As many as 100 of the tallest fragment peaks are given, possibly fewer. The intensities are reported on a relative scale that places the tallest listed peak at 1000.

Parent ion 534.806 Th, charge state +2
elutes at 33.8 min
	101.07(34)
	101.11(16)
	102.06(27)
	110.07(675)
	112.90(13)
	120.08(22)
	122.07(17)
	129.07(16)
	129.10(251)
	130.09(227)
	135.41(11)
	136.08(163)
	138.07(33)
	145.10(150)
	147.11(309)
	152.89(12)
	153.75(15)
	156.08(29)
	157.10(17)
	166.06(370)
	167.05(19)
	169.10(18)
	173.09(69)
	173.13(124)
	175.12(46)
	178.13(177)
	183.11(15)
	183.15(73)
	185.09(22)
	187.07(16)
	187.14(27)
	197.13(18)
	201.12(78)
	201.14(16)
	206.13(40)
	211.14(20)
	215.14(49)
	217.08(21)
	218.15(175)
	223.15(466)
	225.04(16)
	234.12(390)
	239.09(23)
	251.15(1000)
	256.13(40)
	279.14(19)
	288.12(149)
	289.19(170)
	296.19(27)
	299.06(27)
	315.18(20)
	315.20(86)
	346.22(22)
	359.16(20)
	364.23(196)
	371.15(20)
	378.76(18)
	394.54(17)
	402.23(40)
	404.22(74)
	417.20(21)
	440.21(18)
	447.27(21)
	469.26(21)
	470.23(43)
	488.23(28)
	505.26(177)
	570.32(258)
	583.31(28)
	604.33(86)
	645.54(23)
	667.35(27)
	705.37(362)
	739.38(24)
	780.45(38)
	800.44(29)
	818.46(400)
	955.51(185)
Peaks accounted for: 101.11 = imm. K; 110.07 = imm. H; 129.10 = y1-H2O; 130.09 = y1-NH3; 147.11 = y1; 187.07 = DA internal; 187.14 = LT-CO internal; 197.13 = LT-H2O internal; 201.12 = y2-NH3; 215.14 = LT internal; 217.08 = TD internal; 218.15 = y2; 223.15 = a2; 251.15 = b2; 289.19 = y3; 346.22 = b3-H2O; 359.16 = TDAA internal; 364.23 = b3; 404.22 = y4; 417.20 = TVTD internal; 447.27 = b4-H2O; 469.26 = y9-H2O++; 488.23 = y5-NH3; 505.26 = y5; 604.33 = y6; 705.37 = y7; 800.44 = y8-H2O; 818.46 = y8; 955.51 = y9
Candidates, best first:
1. LHLTVTDAAK (99%)
Molecular formula: C47H81N13O15; Intensity explained: 64%; Backbone bonds with an ion: 9 of 9; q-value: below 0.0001; Precursor neutral mass: 1067.597 Da
Apparently also in the isolation window: TADPLPASPAK, 2+, precursor 534.29. Ions: 173.09 = b2; 288.12 = b3; 315.20 = y3; 402.23 = y4; 570.32 = y6; 780.45 = y8

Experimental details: Sample conditions: material: cell pellet. Digested with trypsin. The instrument in this experiment was Q Exactive.